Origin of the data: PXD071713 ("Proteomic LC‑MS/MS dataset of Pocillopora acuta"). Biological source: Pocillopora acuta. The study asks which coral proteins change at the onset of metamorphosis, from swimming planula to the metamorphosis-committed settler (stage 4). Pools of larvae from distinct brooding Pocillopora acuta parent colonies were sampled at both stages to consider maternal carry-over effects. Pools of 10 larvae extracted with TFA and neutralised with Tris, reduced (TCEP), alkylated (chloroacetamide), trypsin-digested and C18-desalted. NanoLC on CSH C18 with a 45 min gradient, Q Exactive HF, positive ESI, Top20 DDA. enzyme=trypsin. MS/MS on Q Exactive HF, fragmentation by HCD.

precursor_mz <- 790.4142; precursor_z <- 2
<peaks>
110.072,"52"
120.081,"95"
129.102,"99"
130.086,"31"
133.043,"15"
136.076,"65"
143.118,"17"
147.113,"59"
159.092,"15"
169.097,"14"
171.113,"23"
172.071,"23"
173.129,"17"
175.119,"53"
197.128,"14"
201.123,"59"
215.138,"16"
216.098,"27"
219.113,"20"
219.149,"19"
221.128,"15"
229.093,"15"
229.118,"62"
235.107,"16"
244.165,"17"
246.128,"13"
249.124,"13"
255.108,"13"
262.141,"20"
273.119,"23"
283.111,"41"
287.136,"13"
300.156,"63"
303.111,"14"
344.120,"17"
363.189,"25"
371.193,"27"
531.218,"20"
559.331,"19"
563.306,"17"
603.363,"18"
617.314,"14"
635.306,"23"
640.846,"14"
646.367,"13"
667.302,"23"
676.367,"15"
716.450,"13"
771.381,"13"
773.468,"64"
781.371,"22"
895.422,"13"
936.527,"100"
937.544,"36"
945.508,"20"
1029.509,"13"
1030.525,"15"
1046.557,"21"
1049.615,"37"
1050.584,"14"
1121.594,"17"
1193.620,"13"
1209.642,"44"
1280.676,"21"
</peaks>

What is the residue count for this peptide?
A total of 14 residues.

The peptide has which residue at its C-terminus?
Arginine, written R.

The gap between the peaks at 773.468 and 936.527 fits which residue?
Gap of 163.059 observed, consistent with residue mass 163.063 for tyrosine (Y).

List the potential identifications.
1) DLAAC(+57.02)IYGLSNVKR (confidence 99%)

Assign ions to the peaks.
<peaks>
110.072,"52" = ?
120.081,"95" = ?
129.102,"99" = ?
130.086,"31" = ?
133.043,"15" = immonium C(cam)
136.076,"65" = immonium Y
143.118,"17" = ?
147.113,"59" = ?
159.092,"15" = ?
169.097,"14" = ?
171.113,"23" = ?
172.071,"23" = ?
173.129,"17" = ?
175.119,"53" = y(1)
197.128,"14" = ?
201.123,"59" = a(2)
215.138,"16" = ?
216.098,"27" = ?
219.113,"20" = ?
219.149,"19" = ?
221.128,"15" = ?
229.093,"15" = ?
229.118,"62" = b(2)
235.107,"16" = ?
244.165,"17" = ?
246.128,"13" = ?
249.124,"13" = ?
255.108,"13" = ?
262.141,"20" = ?
273.119,"23" = ?
283.111,"41" = ?
287.136,"13" = ?
300.156,"63" = b(3)
303.111,"14" = internal-AAC(+57.02)
344.120,"17" = ?
363.189,"25" = ?
371.193,"27" = b(4)
531.218,"20" = b(5)
559.331,"19" = ?
563.306,"17" = ?
603.363,"18" = y(5)
617.314,"14" = ?
635.306,"23" = ?
640.846,"14" = y(11)++
646.367,"13" = ?
667.302,"23" = ?
676.367,"15" = y(12)++
716.450,"13" = y(6)
771.381,"13" = ?
773.468,"64" = y(7)
781.371,"22" = ?
895.422,"13" = ?
936.527,"100" = y(8)
937.544,"36" = ?
945.508,"20" = ?
1029.509,"13" = ?
1030.525,"15" = ?
1046.557,"21" = ?
1049.615,"37" = y(9)
1050.584,"14" = ?
1121.594,"17" = ?
1193.620,"13" = ?
1209.642,"44" = y(10)
1280.676,"21" = y(11)
</peaks>

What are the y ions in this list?
y1, y5, y6, y7, y8, y9, y10, y11 and y12.

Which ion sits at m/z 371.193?
Ion: b(4). m/z: 371.193. Corresponds to the first 4 residues (DLAA), charge 1+.

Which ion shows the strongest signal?
That peak, m/z 936.527, is y(8): the last 8 residues (YGLSNVKR), charge 1+.

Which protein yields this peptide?
Isocitrate dehydrogenase [NADP] (pdam_00014030, A0A3M6TUZ8, Pocillopora damicornis), residues 368 to 381; number of other genes with the same peptide: 1.